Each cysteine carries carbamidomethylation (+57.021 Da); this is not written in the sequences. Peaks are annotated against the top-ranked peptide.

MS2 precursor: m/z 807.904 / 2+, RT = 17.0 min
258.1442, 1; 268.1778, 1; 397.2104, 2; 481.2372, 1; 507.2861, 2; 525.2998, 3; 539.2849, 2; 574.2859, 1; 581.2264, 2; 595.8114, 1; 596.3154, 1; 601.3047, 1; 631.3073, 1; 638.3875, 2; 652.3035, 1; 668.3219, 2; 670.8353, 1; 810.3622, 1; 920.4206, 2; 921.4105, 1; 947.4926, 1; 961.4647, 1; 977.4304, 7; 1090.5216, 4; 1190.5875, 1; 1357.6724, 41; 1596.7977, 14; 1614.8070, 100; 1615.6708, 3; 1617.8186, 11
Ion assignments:
- b(2), 258.14
- y(3), 397.21
- b(5)-H2O, 507.29
- b(5), 525.30
- y(5), 539.28
- b(11) 2+, 574.29
- b(12)-NH3 2+, 601.30
- b(6), 638.39
- y(6), 668.32
- y(13)-NH3 2+, 670.84
- y(8), 920.42
- b(9), 947.49
- y(9), 977.43
- y(10), 1090.52
- y(13), 1357.67
- precursor, 1614.81
First choice: EKPAVLGHDEAAYSK
Posterior probability: 99%
Theoretical neutral mass: 1613.8049 Da; Intensity explained: 80%; Cleavages seen: 8 of 14; Protein: Peptidoglycan-associated lipoprotein (pal, P0A913); Location: 151-165; Order taken from the database: E1-K2, P3-V5, H8-D9, Y13-K15

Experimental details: Species in the dataset: Saccharomyces cerevisiae and Escherichia coli str. K-12 substr. W3110. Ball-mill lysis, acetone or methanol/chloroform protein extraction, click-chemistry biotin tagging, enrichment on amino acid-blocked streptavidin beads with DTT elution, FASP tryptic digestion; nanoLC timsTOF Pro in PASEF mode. Sample conditions: extract: newly synthesised protein eluate (amino acid-blocked streptavidin beads). Digestion enzyme: trypsin. Measurements were performed with Bruker Daltonics timsTOF series as the instrument.